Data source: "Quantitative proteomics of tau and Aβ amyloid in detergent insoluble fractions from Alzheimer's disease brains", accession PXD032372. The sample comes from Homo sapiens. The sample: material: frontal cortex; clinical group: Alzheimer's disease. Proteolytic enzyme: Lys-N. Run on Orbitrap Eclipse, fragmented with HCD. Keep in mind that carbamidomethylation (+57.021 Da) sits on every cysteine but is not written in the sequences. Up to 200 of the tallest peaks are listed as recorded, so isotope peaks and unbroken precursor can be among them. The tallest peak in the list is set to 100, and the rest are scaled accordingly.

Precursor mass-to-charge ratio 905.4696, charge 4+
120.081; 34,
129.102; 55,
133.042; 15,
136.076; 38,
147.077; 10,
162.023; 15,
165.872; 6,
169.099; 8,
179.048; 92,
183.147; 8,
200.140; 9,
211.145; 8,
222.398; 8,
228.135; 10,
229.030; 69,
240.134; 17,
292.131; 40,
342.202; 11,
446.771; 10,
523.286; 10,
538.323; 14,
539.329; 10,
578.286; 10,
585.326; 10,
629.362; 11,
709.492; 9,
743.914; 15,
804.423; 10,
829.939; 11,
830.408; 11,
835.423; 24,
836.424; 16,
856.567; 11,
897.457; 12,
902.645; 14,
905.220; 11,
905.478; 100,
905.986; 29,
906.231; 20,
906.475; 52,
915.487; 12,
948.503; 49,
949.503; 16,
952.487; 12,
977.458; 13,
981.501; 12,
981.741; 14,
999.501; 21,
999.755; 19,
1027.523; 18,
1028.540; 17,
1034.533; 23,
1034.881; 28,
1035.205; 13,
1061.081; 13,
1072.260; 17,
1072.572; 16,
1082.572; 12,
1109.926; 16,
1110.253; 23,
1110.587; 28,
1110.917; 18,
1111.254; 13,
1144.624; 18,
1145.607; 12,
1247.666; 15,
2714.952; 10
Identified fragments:
  133.042 immonium C(cam)
  136.076 immonium Y
  179.048 y1
  240.134 b2-18
  292.131 y2
  342.202 internal EIV
  523.286 b9^2
  538.323 internal PVILD
  539.329 internal PVILD isotope
  585.326 b5
  629.362 b11^2
  835.423 b7
  836.424 b7 isotope
  948.503 b8
  949.503 b8 isotope
  981.501 b26^3
  1028.540 b9-17
  1109.926 b30^3
  1110.253 b30^3 isotope
  1110.587 b30^3 2nd isotope
  1110.917 b30^3 3rd isotope
  1144.624 b10
Rank 1: KEIVDSYLPVILDIIKGEMSRPGEVCSALNLC, 90%
Error: -0.4 ppm | Bonds covered: 9 of 31 | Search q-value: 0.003 | Taxon: Homo sapiens | Order taken from the database: K1-D5, S6-Y7, L12-C26, S27-N30